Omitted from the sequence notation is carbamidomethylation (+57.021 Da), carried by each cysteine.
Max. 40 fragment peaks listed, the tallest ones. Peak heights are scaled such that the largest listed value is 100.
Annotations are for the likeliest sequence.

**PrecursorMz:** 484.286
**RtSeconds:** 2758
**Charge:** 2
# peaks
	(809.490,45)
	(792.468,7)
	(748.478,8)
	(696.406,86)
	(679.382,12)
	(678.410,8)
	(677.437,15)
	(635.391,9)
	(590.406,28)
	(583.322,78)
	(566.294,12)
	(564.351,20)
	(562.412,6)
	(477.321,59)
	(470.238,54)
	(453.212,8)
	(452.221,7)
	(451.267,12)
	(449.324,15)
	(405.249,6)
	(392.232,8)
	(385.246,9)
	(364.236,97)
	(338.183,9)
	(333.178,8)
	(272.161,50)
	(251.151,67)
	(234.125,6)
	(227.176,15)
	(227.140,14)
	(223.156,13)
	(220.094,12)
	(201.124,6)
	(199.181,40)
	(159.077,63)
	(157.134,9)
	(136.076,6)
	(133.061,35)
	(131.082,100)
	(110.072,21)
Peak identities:
mz,ion
133.061,y1
220.094,y2
333.178,y3
470.238,y4
583.322,y5
696.406,y6
809.490,y7
405.249,y7^2+
159.077,b2
272.161,b3
385.246,b4
635.391,b6
748.478,b7
453.212,y4-NH3
566.294,y5-NH3
679.382,y6-NH3
792.468,y7-NH3
131.082,a2
199.181,II-CO internal
201.124,LS internal
223.156,LH-CO internal
227.176,II internal
251.151,LH internal
338.183,HLS internal
364.236,ILH internal
451.267,LHLS internal
477.321,IILH internal
110.072,Imm-H
Best candidate: SAIILHLSN
Posterior probability: 99%
Mods: none
Elemental formula: C43H74N12O13
Backbone bonds with an ion: 7 of 8
Protein: Serine/threonine-protein kinase PLK1 (PLK1, P53350)
Location: 519-527
Protein's organism: Homo sapiens
Order taken from the database: S1-A2

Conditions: The sample analysed here came from Homo sapiens. The peptide ions were fragmented by HCD.